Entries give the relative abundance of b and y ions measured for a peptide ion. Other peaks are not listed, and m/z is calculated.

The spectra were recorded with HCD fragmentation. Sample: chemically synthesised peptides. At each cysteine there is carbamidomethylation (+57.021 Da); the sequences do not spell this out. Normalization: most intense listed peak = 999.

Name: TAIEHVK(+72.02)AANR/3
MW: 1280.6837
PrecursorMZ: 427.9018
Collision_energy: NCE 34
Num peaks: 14
173.092 228 b2
175.119 230 y1
289.162 54 y2
360.199 142 y3
415.219 20 b4
431.236 431 y4
434.243 607 y7^2
498.765 85 y8^2
555.307 95 y9^2
590.825 132 y10^2
631.352 999 y5
730.421 859 y6
867.480 312 y7
996.522 144 y8

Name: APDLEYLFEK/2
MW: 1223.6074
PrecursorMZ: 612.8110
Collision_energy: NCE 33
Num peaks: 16
147.113 363 y1
169.097 237 b2
276.155 285 y2
284.124 493 b3
397.208 53 b4
423.224 640 y3
526.251 73 b5
536.308 304 y4
577.292 639 y9^2
689.314 41 b6
699.371 530 y5
802.398 47 b7
828.414 571 y6
941.498 618 y7
1056.525 999 y8
1153.578 126 y9

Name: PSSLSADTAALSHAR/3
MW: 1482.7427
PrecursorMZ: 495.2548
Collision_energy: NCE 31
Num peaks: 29
175.119 999 y1
185.092 200 b2
192.111 24 y3^2
235.627 14 y4^2
246.156 23 y2
272.124 75 b3
292.169 106 y5^2
327.688 220 y6^2
383.215 209 y3
385.208 109 b4
413.730 21 y8^2
470.247 512 y4
472.240 156 b5
543.277 69 b6
550.278 72 y11^2
583.331 231 y5
606.820 41 y12^2
650.336 39 y13^2
654.368 678 y6
658.304 317 b7
693.852 80 y14^2
725.405 162 y7
826.453 60 y8
830.389 61 b9
901.426 8 b10
941.480 56 y9
1012.517 30 y10
1014.510 6 b11
1099.549 125 y11

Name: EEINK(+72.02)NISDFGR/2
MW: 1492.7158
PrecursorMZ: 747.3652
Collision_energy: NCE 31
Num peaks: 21
175.119 283 y1
232.140 267 y2
259.092 654 b2
372.177 115 b3
379.209 539 y3
486.219 181 b4
494.236 282 y4
504.759 37 y8^2
561.781 9 y9^2
581.268 999 y5
618.323 48 y10^2
660.309 9 b11^2
686.336 120 b5
694.352 479 y6
800.378 14 b6
808.395 965 y7
913.463 18 b7
1000.495 13 b8
1008.511 321 y8
1122.554 476 y9
1235.638 188 y10

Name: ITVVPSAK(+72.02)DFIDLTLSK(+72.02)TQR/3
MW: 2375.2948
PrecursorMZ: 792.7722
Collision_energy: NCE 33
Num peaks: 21
175.119 614 y1
215.139 251 b2
303.178 102 y2
314.207 290 b3
346.190 31 y5^2
404.225 290 y3
413.276 195 b4
567.312 32 y9^2
604.341 356 y4
691.373 999 y5
804.457 589 y6
905.505 658 y7
982.520 100 y16^2
983.541 125 b9
1018.589 188 y8
1130.609 84 b10
1133.616 630 y9
1246.700 151 y10
1358.720 45 b12
1393.769 96 y11
1508.796 139 y12

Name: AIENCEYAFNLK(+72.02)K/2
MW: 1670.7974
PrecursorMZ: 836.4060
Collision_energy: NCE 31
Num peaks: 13
147.113 613 y1
185.128 999 b2
314.171 384 b3
347.229 773 y2
428.214 130 b4
460.313 259 y3
574.356 441 y4
721.424 505 y5
792.461 345 y6
955.525 480 y7
1084.567 311 y8
1325.583 41 b11
1358.641 17 y10

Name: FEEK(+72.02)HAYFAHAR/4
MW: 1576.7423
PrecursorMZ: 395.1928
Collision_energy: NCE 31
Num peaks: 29
175.119 837 y1
192.111 268 y3^2
227.630 180 y4^2
246.156 401 y2
277.118 176 b2
301.164 245 y5^2
324.831 40 y8^3
372.172 33 b5^2
382.696 96 y6^2
383.215 712 y3
391.537 149 y9^3
406.161 3 b3
418.214 194 y7^2
434.551 269 y10^3
454.252 999 y4
477.565 123 y11^3
486.744 494 y8^2
562.756 13 b8^2
586.802 149 y9^2
598.275 5 b9^2
601.320 458 y5
651.323 67 y10^2
702.323 15 b11^2
743.336 14 b5
764.384 117 y6
814.373 27 b6
835.421 48 y7
972.480 19 y8
977.436 41 b7